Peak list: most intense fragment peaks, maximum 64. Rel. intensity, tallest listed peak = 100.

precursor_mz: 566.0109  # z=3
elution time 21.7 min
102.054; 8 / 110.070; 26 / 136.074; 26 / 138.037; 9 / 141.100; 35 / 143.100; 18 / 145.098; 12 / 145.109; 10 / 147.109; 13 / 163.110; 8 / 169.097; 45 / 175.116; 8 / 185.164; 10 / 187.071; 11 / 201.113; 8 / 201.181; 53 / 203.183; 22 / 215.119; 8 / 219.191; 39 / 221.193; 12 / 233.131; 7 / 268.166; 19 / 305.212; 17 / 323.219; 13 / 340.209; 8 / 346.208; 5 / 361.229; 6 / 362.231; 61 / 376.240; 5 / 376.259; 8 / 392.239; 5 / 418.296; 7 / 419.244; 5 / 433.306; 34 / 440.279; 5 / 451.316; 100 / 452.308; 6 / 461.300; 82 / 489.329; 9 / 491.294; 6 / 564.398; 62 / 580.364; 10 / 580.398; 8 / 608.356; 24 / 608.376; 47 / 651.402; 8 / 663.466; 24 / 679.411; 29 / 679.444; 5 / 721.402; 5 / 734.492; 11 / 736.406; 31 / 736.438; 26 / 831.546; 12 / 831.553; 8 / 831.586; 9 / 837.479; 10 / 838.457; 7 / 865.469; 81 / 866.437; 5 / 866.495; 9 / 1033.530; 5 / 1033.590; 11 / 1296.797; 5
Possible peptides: {"(+304.21)-GVFAGEPAVIK(+304.21)": "high, 99%"}
Mods: an iTRAQ 8-plex tag on the N-terminus and an iTRAQ 8-plex tag on K11
Calculated monoisotopic mass: 1695.0181 Da
Mass error: -4.2 ppm
Share of listed intensity explained: 57%
Bonds covered: 9 of 10
Observed mass: 1695.011 Da
Stretches of unproven order: P7-A8
Fragment assignments:
451.316 → y1 +K(+304.21)
564.398 → y2 +I
663.466 → y3 +V
831.553 → y5 +PA
362.231 → b1 +(+304.21)-G
461.300 → b2 +V
608.376 → b3 +F
679.411 → b4 +A
736.438 → b5 +G
865.469 → b6 +E
433.306 → a2
837.479 → a6
141.100 → internal PA-CO
169.097 → internal PA
187.071 → internal GE
268.166 → internal PAV
102.054 → imm E
305.212 → tag ion

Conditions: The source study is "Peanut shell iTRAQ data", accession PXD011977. Sample species: Arachis hypogaea. Sample details: run type: fraction series; material: shell; extract: high-pH reversed-phase peptide fraction; itraq channels: mixed treatment conditions. The sample was digested using trypsin. MS instrument: TripleTOF 5600.